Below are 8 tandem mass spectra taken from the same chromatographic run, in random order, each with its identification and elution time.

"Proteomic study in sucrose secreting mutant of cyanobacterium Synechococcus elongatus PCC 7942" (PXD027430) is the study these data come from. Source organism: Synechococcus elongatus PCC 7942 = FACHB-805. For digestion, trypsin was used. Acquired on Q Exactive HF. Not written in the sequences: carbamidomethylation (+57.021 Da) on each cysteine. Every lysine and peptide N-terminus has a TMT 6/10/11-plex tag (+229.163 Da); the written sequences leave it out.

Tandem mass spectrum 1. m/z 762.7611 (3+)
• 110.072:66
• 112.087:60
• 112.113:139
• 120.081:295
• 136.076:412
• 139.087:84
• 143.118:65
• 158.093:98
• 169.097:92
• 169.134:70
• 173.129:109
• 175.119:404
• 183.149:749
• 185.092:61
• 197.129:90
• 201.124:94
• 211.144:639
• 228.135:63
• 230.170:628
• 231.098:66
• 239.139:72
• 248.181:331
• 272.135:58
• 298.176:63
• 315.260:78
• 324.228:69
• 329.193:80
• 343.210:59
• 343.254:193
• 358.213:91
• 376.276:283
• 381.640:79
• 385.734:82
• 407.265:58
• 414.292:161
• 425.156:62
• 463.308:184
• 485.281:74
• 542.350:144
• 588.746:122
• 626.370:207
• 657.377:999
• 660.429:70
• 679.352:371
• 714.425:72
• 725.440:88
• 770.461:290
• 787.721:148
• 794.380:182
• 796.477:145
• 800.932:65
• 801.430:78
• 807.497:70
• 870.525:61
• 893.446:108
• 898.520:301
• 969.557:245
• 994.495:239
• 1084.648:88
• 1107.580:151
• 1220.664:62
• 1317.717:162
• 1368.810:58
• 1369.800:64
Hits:
* LAQDLQAPLLTVDYNLNR (99%)
Fragment assignments: 175.119 = y(1) | 679.352 = y(5) | 794.380 = y(6) | 893.446 = y(7) | 994.495 = y(8) | 1107.580 = y(9) | 1220.664 = y(10) | 1317.717 = y(11) | 343.254 = b(1) | 414.292 = b(2) | 542.350 = b(3) | 657.377 = b(4) | 770.461 = b(5) | 898.520 = b(6) | 969.557 = b(7) | 158.093 = y(1)-NH3 | 272.135 = y(2)-NH3 | 315.260 = a(1) | 870.525 = a(6) | 169.097 = AP internal | 173.129 = TV-CO internal | 183.149 = PL-CO internal | 201.124 = TV internal | 211.144 = PL internal | 228.135 = NL internal | 324.228 = PLL internal | 112.087 = imm. R-NH3 | 136.076 = imm. Y | 230.170 = tag ion
RT (min): 87.0

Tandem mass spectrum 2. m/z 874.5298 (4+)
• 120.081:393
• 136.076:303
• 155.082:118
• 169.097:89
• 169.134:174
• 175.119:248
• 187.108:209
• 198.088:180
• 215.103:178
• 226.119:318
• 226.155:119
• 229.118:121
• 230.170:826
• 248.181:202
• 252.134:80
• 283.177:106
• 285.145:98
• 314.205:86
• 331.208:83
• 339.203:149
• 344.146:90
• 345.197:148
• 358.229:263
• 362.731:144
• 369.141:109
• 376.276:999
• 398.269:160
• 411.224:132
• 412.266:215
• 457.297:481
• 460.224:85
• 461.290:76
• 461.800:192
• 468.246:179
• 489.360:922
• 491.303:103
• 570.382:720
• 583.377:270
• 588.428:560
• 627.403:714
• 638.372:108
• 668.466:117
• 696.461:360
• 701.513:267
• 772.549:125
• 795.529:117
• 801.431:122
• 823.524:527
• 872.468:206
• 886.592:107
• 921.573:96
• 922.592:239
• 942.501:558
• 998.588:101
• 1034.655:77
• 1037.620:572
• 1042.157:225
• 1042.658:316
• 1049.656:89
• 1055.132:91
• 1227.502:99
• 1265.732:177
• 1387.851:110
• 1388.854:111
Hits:
* QVIGPVVDVEFPAGKLPQIYNALVIK (99%)
Fragment assignments: 376.276 = y(1) | 489.360 = y(2) | 588.428 = y(3) | 701.513 = y(4) | 772.549 = y(5) | 886.592 = y(6) | 1049.656 = y(7) | 1387.851 = y(10) | 1042.157 = y(15)^2 | 358.229 = b(1) | 457.297 = b(2) | 570.382 = b(3) | 627.403 = b(4) | 823.524 = b(6) | 922.592 = b(7) | 1037.620 = b(8) | 1265.732 = b(10) | 795.529 = a(6) | 155.082 = GP internal | 169.097 = PA internal | 187.108 = VD-CO internal | 215.103 = VD internal | 226.119 = PQ internal | 229.118 = VE internal | 339.203 = LPQ internal | 344.146 = DVE internal | 411.224 = PVVD internal | 583.377 = PAGK internal | 696.461 = KLPQ internal | 120.081 = imm. F | 136.076 = imm. Y | 230.170 = tag ion | 1042.658 = y(15)^2 isotope | 1388.854 = y(10) isotope
RT (min): 97.3

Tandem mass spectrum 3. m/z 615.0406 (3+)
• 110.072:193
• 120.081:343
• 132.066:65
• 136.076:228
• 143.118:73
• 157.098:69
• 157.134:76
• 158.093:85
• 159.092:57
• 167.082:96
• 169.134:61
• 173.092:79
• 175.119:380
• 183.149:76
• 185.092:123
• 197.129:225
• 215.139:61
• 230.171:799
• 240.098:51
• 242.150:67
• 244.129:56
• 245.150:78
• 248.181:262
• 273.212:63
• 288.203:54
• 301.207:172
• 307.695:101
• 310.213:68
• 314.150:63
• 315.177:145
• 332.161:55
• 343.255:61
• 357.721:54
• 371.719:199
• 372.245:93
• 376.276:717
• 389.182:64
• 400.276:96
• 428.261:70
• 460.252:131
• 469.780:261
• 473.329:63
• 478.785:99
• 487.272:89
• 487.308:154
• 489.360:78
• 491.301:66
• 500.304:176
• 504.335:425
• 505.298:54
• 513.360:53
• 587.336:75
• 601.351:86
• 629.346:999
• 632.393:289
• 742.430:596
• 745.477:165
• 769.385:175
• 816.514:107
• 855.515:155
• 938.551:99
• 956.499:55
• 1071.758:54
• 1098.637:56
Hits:
* AAQEILTAALQQK (99%)
Fragment assignments: 376.276 = y(1) | 504.335 = y(2) | 632.393 = y(3) | 745.477 = y(4) | 816.514 = y(5) | 301.207 = b(1) | 372.245 = b(2) | 500.304 = b(3) | 629.346 = b(4) | 742.430 = b(5) | 855.515 = b(6) | 1098.637 = b(9) | 487.308 = y(2)-NH3 | 938.551 = b(7)-H2O | 273.212 = a(1) | 601.351 = a(4) | 173.092 = TA internal | 197.129 = LT-H2O internal | 215.139 = LT internal | 242.150 = LQ internal | 244.129 = TAA internal | 230.171 = tag ion
RT (min): 75.6

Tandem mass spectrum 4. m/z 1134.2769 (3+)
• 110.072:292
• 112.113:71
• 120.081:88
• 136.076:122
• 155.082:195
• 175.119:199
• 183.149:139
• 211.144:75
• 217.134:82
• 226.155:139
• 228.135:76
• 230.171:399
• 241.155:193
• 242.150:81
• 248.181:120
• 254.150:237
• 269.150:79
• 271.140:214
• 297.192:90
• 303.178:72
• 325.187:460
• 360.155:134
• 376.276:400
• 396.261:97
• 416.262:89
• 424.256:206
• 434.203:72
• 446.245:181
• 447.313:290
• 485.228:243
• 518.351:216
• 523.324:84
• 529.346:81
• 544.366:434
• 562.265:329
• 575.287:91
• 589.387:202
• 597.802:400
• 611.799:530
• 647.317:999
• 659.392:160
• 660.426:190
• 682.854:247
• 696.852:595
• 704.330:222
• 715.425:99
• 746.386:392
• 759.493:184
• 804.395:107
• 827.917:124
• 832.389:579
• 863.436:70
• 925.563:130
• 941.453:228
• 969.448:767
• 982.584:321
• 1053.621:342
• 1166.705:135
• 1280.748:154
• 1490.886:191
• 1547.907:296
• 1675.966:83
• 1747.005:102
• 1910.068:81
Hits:
* TDEEQHPGVAVVYAQGPINLAGPIWLLQR (99%)
Fragment assignments: 175.119 = y(1) | 303.178 = y(2) | 416.262 = y(3) | 529.346 = y(4) | 715.425 = y(5) | 925.563 = y(7) | 982.584 = y(8) | 1053.621 = y(9) | 1166.705 = y(10) | 1280.748 = y(11) | 1490.886 = y(13) | 1547.907 = y(14) | 1675.966 = y(15) | 1747.005 = y(16) | 1910.068 = y(17) | 446.245 = b(2) | 575.287 = b(3) | 704.330 = b(4) | 832.389 = b(5) | 969.448 = b(6) | 485.228 = b(6)^2 | 562.265 = b(8)^2 | 611.799 = b(9)^2 | 647.317 = b(10)^2 | 696.852 = b(11)^2 | 746.386 = b(12)^2 | 827.917 = b(13)^2 | 863.436 = b(14)^2 | 804.395 = a(5) | 941.453 = a(6) | 155.082 = PG internal | 183.149 = PI-CO internal | 211.144 = PI internal | 228.135 = IN internal | 242.150 = LQ internal | 254.150 = PGV internal | 325.187 = PIN internal | 424.256 = PGVAV internal | 523.324 = PGVAVV internal | 110.072 = imm. H | 136.076 = imm. Y | 230.171 = tag ion
RT (min): 90.4

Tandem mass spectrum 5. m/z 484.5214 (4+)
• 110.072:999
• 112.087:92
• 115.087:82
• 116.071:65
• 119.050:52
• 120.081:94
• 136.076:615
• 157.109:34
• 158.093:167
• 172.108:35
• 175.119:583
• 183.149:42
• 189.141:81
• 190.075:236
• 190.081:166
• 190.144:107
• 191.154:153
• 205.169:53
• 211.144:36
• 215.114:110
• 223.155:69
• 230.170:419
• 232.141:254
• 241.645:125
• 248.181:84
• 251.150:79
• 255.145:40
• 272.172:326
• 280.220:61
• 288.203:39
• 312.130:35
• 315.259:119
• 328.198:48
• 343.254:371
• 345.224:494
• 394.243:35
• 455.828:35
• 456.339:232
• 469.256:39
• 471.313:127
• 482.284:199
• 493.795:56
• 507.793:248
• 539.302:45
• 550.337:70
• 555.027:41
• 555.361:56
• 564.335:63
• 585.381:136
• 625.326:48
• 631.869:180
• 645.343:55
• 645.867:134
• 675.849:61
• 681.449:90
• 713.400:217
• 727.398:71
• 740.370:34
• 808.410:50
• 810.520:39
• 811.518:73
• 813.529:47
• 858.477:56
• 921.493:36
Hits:
* LLETGDRLYYHLGR (99%)
Fragment assignments: 175.119 = y(1) | 232.141 = y(2) | 345.224 = y(3) | 482.284 = y(4) | 241.645 = y(4)^2 | 645.343 = y(5) | 808.410 = y(6) | 921.493 = y(7) | 539.302 = y(8)^2 | 625.326 = y(10)^2 | 675.849 = y(11)^2 | 740.370 = y(12)^2 | 343.254 = b(1) | 456.339 = b(2) | 585.381 = b(3) | 858.477 = b(6) | 507.793 = b(7)^2 | 564.335 = b(8)^2 | 645.867 = b(9)^2 | 727.398 = b(10)^2 | 157.109 = y(1)-H2O | 158.093 = y(1)-NH3 | 215.114 = y(2)-NH3 | 328.198 = y(3)-NH3 | 315.259 = a(1) | 223.155 = HL-CO internal | 251.150 = HL internal | 110.072 = imm. H | 112.087 = imm. R-NH3 | 136.076 = imm. Y | 230.170 = tag ion
RT (min): 49.9

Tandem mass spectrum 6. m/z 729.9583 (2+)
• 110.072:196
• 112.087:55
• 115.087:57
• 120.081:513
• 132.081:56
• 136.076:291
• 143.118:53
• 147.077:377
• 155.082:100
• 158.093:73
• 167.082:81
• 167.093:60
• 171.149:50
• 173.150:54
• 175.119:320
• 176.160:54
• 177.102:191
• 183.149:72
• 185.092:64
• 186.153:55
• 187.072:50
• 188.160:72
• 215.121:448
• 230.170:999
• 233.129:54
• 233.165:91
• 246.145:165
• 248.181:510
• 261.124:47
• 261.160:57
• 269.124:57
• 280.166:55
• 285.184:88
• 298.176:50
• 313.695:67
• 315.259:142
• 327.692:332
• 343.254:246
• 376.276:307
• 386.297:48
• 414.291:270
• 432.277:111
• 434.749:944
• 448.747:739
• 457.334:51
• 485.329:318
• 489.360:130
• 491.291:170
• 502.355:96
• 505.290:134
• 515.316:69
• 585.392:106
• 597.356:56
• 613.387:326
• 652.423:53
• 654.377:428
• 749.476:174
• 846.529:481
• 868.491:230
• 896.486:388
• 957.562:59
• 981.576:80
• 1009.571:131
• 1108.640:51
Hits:
* LAAQPPYLK (99%)
Fragment assignments: 376.276 = y(1) | 489.360 = y(2) | 652.423 = y(3) | 749.476 = y(4) | 846.529 = y(5) | 343.254 = b(1) | 414.291 = b(2) | 485.329 = b(3) | 613.387 = b(4) | 957.562 = y(6)-NH3 | 315.259 = a(1) | 386.297 = a(2) | 457.334 = a(3) | 585.392 = a(4) | 136.076 = imm. Y | 230.170 = tag ion
RT (min): 54.0

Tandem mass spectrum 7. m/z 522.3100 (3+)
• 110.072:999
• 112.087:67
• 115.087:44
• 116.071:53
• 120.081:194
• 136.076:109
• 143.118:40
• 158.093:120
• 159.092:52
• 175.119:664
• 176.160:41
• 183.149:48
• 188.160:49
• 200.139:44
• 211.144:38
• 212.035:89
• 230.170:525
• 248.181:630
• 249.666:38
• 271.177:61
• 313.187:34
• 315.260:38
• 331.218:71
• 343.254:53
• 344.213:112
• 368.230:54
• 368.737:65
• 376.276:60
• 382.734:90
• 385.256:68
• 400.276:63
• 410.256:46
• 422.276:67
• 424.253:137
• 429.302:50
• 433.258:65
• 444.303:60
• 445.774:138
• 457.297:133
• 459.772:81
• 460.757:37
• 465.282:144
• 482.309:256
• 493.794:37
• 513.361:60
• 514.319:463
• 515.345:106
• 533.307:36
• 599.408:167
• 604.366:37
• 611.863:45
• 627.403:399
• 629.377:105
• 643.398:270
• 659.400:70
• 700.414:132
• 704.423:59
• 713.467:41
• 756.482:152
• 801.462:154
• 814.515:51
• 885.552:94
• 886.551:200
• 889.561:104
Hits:
* NLGLHTAFPPIR (99%)
Fragment assignments: 175.119 = y(1) | 385.256 = y(3) | 482.309 = y(4) | 629.377 = y(5) | 700.414 = y(6) | 801.462 = y(7) | 344.213 = b(1) | 457.297 = b(2) | 514.319 = b(3) | 627.403 = b(4) | 382.734 = b(5)^2 | 433.258 = b(6)^2 | 158.093 = y(1)-NH3 | 271.177 = y(2)-NH3 | 368.230 = y(3)-NH3 | 465.282 = y(4)-NH3 | 460.757 = y(8)-H2O^2 | 424.253 = b(6)-H2O^2 | 459.772 = b(7)-H2O^2 | 533.307 = b(8)-H2O^2 | 429.302 = a(2) | 599.408 = a(4) | 183.149 = PI-CO internal | 211.144 = PI internal | 110.072 = imm. H | 112.087 = imm. R-NH3 | 120.081 = imm. F | 230.170 = tag ion
RT (min): 50.7

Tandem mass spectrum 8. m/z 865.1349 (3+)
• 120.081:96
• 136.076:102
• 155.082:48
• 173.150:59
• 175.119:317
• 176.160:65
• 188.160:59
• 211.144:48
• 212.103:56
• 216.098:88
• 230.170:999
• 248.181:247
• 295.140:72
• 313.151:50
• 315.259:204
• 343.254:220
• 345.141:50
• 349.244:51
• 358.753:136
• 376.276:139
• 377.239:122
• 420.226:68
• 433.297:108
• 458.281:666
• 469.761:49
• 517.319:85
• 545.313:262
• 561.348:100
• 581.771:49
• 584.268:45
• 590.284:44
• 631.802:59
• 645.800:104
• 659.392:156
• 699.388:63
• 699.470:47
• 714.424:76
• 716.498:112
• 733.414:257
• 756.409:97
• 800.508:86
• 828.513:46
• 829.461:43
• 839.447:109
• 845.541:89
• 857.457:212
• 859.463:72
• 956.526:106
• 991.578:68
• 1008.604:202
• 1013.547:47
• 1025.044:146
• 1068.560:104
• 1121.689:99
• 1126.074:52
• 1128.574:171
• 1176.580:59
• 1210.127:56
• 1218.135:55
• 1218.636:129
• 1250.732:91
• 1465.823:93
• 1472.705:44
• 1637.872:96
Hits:
* IDSPGGTVGDSQEIYEALKR (99%)
Fragment assignments: 175.119 = y(1) | 716.498 = y(4) | 358.753 = y(4)^2 | 845.541 = y(5) | 1008.604 = y(6) | 1121.689 = y(7) | 561.348 = y(7)^2 | 1250.732 = y(8) | 1465.823 = y(10) | 733.414 = y(10)^2 | 1637.872 = y(12) | 1025.044 = y(17)^2 | 1068.560 = y(18)^2 | 1126.074 = y(19)^2 | 343.254 = b(1) | 458.281 = b(2) | 545.313 = b(3) | 699.388 = b(5) | 756.409 = b(6) | 857.457 = b(7) | 956.526 = b(8) | 1013.547 = b(9) | 1128.574 = b(10) | 1472.705 = b(13) | 699.470 = y(4)-NH3 | 828.513 = y(5)-NH3 | 991.578 = y(6)-NH3 | 839.447 = b(7)-H2O | 315.259 = a(1) | 517.319 = a(3) | 829.461 = a(7) | 859.463 = parent-NH3^3 | 155.082 = PG internal | 212.103 = PGG internal | 216.098 = SQ internal | 313.151 = PGGT internal | 345.141 = SQE internal | 136.076 = imm. Y | 230.170 = tag ion
RT (min): 65.0